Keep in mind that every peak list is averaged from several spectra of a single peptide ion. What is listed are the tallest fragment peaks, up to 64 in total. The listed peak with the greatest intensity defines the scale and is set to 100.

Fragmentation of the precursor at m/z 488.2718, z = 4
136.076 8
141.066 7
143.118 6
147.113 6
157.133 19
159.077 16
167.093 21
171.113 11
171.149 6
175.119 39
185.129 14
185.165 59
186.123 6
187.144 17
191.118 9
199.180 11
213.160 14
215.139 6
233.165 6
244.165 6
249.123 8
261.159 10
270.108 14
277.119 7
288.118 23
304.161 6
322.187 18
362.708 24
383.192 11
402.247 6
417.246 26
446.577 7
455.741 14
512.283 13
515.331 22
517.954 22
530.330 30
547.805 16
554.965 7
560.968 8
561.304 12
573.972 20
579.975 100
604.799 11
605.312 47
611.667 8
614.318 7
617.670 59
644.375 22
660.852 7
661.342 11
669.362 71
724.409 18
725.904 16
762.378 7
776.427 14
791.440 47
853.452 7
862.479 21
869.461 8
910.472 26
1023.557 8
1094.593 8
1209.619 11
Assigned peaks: 175.119: y1 +R; 304.161: y2 +E; 417.246: y3 +L; 530.330: y4 +I; 724.409: y5 +H[Carbamidomethyl]; 362.708: y5++; 853.452: y6 +E; 910.472: y7 +G; 455.741: y7++; 1023.557: y8 +L; 512.283: y8++; 1094.593: y9 +A; 547.805: y9++; 1209.619: y10 +D; 605.312: y10++; 669.362: y11++ +K; 446.577: y11+++; 725.904: y12++ +I; 776.427: y13++ +T; 517.954: y13+++; 560.968: y14+++ +E; 869.461: y15++ +G; 579.975: y15+++; 617.670: y16+++ +L; 213.160: b2 +VL; 660.852: y11-NH3++; 185.165: a2; 143.118: int(LG-CO); 157.133: int(AL-CO); 171.113: int(LG); 185.129: int(AL); 187.144: int(TI-CO); 215.139: int(TI); 270.108: int(GET-H2O); 288.118: int(GET); 561.304: y14+++ M+1
Rank 1: VLGETIKDALGEH[Carbamidomethyl]ILER - confident
PTMs: carbamidomethylation on H13 | Theoretical neutral mass: 1949.0582 Da | Explained intensity: 70% | Bond coverage: 16 of 16 | Species: Escherichia coli | Order not shown by the fragments: none

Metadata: In terms of species, the sample is from Escherichia coli. The fragments were produced by HCD.